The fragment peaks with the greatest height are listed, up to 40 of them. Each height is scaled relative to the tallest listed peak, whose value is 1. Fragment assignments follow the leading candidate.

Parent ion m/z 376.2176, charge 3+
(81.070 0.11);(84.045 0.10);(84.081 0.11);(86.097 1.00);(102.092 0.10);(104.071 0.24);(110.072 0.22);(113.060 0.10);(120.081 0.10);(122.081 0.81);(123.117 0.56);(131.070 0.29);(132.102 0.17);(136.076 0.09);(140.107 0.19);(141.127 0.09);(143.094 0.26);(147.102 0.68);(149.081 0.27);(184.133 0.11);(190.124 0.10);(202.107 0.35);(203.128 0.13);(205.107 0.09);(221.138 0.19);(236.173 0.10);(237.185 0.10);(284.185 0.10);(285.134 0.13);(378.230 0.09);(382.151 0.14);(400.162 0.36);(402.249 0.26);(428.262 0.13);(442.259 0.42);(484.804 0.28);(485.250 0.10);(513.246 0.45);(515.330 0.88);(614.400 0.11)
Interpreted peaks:
132.102 y1
402.249 y3
515.330 y4
614.400 y5
285.134 b2
400.162 b3
513.246 b4
382.151 b3-18
485.250 a4
86.097 Imm-L/I
110.072 Imm-H
120.081 Imm-F
Sequence: HFDIVIRNL (0.99)
Chemical formula: C52H83N15O13 | Calculated monoisotopic mass: 1125.6295 Da | Precursor mass error: +1.3 ppm | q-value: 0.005 | Protein match: Pseudouridylate synthase PUS7L (PUS7L, Q9H0K6) | Residues: 391-399 | Taxon: Homo sapiens | Measured neutral mass: 1125.631 Da | Order taken from the database: H1-F2, R7-N8

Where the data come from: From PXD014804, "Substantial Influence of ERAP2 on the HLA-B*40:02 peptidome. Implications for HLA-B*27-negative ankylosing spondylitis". The sample comes from Homo sapiens. The study asks how the aminopeptidase ERAP2 shapes the peptide repertoire presented by HLA-B*40:02, an MHC class I allele linked to ankylosing spondylitis. HLA-B*40:02-bound peptides from wild-type and CRISPR ERAP2-knockout C1R-B*40:02 transfectant cells were compared by label-free quantitative LC-MS/MS, with three independent preparations per cell line. Enzyme field: none; sample not digested. Recorded with HCD fragmentation (instrument: Q Exactive).